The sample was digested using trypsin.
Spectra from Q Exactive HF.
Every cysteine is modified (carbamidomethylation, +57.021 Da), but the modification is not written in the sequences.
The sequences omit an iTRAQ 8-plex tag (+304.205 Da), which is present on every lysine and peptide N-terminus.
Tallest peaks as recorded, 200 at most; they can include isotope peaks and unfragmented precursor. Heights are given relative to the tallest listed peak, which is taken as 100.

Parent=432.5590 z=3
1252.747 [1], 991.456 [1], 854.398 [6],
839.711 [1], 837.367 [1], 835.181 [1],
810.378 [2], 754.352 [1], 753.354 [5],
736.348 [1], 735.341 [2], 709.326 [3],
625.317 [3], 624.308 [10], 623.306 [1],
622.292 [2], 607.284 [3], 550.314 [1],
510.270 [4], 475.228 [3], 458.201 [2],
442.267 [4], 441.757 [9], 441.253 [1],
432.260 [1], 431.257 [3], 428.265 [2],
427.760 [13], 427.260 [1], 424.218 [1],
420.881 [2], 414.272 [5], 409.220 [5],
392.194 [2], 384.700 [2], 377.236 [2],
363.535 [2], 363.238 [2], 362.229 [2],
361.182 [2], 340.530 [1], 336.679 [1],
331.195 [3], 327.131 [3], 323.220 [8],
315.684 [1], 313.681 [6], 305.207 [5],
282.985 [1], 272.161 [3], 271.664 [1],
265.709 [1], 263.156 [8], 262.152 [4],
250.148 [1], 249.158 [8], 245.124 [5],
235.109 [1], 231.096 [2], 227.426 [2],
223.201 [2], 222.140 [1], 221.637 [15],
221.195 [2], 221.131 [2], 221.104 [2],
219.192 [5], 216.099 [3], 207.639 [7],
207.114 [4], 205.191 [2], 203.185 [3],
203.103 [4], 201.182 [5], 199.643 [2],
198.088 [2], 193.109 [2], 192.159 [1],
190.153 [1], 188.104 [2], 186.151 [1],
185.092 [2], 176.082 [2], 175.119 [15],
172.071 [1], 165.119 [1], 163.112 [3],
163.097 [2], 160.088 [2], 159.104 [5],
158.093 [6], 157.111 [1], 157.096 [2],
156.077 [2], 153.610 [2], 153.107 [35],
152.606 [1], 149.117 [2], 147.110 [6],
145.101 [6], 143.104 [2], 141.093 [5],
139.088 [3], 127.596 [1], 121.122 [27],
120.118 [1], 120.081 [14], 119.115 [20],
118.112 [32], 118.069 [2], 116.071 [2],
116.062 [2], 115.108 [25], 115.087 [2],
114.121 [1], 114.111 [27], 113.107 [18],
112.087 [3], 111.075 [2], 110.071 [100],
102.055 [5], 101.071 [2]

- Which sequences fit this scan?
  HTENTFSR
Confidence: almost certain, 99%

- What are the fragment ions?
  175.119 [y1]; 262.152 [y2]; 409.220 [y3]; 510.270 [y4]; 624.308 [y5]; 753.354 [y6]; 854.398 [y7]; 442.267 [b1]; 221.637 [b1^2]; 272.161 [b2^2]; 336.679 [b3^2]; 158.093 [y1-NH3]; 245.124 [y2-NH3]; 392.194 [y3-NH3]; 607.284 [y5-NH3]; 735.341 [y6-H2O]; 837.367 [y7-NH3]; 263.156 [b2-H2O^2]; 384.700 [b4-H2O^2]; 414.272 [a1]; 188.104 [int(NT-CO)]; 198.088 [int(NT-H2O)]; 203.103 [int(TE-CO)]; 207.114 [int(FS-CO)]; 216.099 [int(NT)]; 231.096 [int(TE)]; 235.109 [int(FS)]; 102.055 [immonium E]; 110.071 [immonium H]; 112.087 [immonium R-NH3]; 113.107 [reporter]; 114.111 [reporter]; 114.121 [reporter]; 115.108 [reporter]; 118.112 [reporter]; 119.115 [reporter]; 120.118 [reporter]; 121.122 [reporter]; 111.075 [immonium H 13C]; 222.140 [b1^2 13C]; 625.317 [y5 13C]; 736.348 [y6-H2O 13C]; 754.352 [y6 13C]

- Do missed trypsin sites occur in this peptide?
  Missed sites: 0.

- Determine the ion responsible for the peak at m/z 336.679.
  m/z 336.679 is identified as b3^2, representing the first 3 residues (HTE), charge 2+.

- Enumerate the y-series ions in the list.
  y1, y2, y3, y4, y5, y6 and y7.

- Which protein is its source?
  Caldesmon 1 (A0A8C2NU39), residues 502 to 509; the same sequence is also encoded elsewhere (other genes: 8).